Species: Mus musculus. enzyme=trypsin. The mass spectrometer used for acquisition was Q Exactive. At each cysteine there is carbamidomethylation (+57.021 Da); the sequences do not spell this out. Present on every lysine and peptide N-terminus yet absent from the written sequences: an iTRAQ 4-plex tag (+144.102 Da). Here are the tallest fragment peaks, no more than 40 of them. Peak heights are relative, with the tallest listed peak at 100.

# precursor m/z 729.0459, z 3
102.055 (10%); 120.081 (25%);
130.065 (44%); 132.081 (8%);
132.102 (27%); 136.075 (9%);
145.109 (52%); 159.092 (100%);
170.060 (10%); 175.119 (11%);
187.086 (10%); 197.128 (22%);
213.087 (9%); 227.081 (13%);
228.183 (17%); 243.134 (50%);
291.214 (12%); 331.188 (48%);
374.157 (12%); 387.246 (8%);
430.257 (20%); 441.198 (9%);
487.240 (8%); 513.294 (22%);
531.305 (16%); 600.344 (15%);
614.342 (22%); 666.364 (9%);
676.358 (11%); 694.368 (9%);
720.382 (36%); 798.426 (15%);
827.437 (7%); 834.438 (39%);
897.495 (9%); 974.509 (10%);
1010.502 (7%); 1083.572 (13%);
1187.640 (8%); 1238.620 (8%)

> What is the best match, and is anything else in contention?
{"WVTYFNKPDIDAWEL": 0.99}

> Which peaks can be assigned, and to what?
102.055 E immonium | 120.081 F immonium | 132.102 y1 | 136.075 Y immonium | 145.109 cleaved tag | 159.092 W immonium | 213.087 internal PD | 243.134 y2-H2O | 331.188 b1 | 387.246 internal NK | 430.257 b2 | 441.198 internal PDID | 513.294 b3-H2O | 531.305 b3 | 614.342 b7^2 | 676.358 b4-H2O | 694.368 b4 | 720.382 b9^2 | 834.438 b11^2

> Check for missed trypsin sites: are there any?
The peptide contains none.